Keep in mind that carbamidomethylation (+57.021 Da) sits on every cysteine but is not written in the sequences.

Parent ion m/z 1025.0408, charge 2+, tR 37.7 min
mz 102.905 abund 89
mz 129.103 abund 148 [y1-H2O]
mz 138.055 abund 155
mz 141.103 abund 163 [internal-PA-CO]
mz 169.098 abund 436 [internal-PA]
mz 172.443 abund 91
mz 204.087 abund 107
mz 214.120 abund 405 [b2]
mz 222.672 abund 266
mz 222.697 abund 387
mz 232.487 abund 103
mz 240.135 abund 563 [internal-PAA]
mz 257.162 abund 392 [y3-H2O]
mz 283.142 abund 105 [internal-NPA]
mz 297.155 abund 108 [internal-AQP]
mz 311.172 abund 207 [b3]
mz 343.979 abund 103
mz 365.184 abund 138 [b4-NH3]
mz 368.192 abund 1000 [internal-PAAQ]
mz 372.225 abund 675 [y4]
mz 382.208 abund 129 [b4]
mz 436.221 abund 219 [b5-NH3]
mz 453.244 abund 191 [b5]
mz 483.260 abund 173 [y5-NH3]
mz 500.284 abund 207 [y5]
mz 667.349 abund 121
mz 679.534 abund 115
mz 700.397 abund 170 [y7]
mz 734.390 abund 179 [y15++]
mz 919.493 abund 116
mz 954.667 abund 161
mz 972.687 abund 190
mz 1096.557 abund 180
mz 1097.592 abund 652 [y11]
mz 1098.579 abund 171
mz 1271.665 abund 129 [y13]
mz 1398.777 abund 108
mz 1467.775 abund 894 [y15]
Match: VNPAAQPVSSPAQTSLQPGAK selected as M+1 - 0.85
Calculated monoisotopic mass: 2047.0698 Da
Share of listed intensity explained: 75%
Bond coverage: 10 of 20
Precursor neutral mass: 2048.067 Da (M+1 peak)

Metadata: The material is from Homo sapiens. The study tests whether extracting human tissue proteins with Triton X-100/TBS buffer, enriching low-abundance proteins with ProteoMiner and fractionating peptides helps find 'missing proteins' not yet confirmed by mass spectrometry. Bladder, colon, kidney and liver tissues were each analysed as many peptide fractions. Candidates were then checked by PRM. The peptides result from digestion with trypsin. The data were collected using HCD fragmentation.